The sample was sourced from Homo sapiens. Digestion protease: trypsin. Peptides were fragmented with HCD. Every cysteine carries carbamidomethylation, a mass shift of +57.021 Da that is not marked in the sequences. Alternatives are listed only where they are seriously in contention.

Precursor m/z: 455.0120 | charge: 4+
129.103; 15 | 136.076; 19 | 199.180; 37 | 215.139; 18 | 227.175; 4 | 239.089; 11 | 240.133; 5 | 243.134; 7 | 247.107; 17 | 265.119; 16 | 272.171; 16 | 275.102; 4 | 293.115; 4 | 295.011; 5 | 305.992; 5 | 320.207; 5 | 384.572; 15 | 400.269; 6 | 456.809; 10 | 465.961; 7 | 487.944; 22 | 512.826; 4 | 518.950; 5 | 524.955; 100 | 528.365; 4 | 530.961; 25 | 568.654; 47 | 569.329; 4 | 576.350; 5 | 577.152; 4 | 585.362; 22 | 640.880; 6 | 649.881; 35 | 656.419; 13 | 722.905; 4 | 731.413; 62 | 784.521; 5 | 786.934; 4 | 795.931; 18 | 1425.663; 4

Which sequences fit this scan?
ILEYEEQKKQKKPR
Estimated confidence: 0.99

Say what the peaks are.
136.08: Y immonium, 199.18: a2, 215.14: internal LE-CO, 227.18: b2, 243.13: internal LE, 265.12: internal EY-CO, 272.17: y2, 275.10: internal EY-H2O, 293.12: internal EY, 400.27: y3, 456.81: y7 2+, 487.94: y11 3+, 528.37: y4, 530.96: y12 3+, 568.65: y13 3+, 576.35: y9-H2O 2+, 585.36: y9 2+, 640.88: y10-H2O 2+, 649.88: y10 2+, 656.42: y5, 722.91: y11-NH3 2+, 731.41: y11 2+, 784.52: y6, 786.93: y12-H2O 2+, 795.93: y12 2+

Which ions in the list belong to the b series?
b2.